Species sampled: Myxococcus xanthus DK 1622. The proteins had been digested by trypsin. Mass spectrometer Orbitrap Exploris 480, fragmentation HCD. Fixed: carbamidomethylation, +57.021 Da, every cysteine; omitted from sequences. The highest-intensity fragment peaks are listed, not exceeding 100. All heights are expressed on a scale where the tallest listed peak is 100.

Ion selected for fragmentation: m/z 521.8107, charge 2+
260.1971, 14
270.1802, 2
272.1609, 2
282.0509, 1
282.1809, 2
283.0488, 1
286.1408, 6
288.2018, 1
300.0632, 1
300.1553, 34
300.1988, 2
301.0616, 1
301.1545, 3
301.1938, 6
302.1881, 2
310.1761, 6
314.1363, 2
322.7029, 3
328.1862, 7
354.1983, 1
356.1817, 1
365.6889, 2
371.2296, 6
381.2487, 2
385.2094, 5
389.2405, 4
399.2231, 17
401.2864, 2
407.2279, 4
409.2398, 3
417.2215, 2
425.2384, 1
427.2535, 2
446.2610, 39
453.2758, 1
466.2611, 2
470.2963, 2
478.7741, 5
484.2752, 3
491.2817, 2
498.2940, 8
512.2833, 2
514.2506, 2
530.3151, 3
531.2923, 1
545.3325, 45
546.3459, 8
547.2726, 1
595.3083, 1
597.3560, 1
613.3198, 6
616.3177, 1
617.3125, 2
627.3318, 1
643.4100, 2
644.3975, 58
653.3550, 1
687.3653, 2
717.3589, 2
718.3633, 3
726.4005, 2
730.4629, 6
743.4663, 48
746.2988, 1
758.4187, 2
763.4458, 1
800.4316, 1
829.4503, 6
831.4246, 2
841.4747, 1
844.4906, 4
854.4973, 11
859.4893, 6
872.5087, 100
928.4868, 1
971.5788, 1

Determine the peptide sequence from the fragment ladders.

Given a precursor m/z of 521.8107 and a charge of 2+, the neutral mass equals 1041.607 Da.

y series from the C-terminal end, starting value H2O + H+ (19.018):
y2 260.1971: +241.1793 = a mass that would fit K + L/I
y3 389.2405: +129.0434 = E
y4 446.2610: +57.0205 = G
y5 545.3325: +99.0715 = V
y6 644.3975: +99.0650 = V
y7 743.4663: +99.0688 = V
y8 872.5087: +129.0424 = E
y9 971.5788: +99.0701 = V
MH+ - last y ion: 71.04 = A

The b ions, taken from the N-terminus, build up from a proton (1.007):
b(n) 300.1553: +299.1480 = a mass that would fit L/I + W
b(n) 399.2231: +99.0678 = V
b(n) 498.2940: +99.0709 = V
b(n) 597.3560: +99.0620 = V

Result: AVEVVVGE[241.1793 Da], incomplete where a mass is shown.

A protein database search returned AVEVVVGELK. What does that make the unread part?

241.1793 = LK (calculated 241.179)
Total: 1041.607 Da calculated, 1041.607 Da from the precursor.

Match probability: 99%
Marked peaks: 260.20 = y2; 272.16 = a3; 286.14 = internal VGE; 300.16 = b3; 310.18 = internal VEV-H2O; 322.70 = y6^2; 328.19 = internal VEV; 371.23 = y3-H2O; 385.21 = internal VVGE; 389.24 = y3; 399.22 = b4; 427.25 = internal VEVV; 446.26 = y4; 470.30 = a5; 498.29 = b5; 545.33 = y5; 597.36 = b6; 644.40 = y6; 743.47 = y7; 854.50 = y8-H2O; 872.51 = y8; 971.58 = y9
Probably co-isolated: SPESLELIR/2 at m/z 522.29, with 288.20 = y2; 314.14 = b3; 401.29 = y3; 514.25 = b5; 643.41 = y5; 859.49 = y7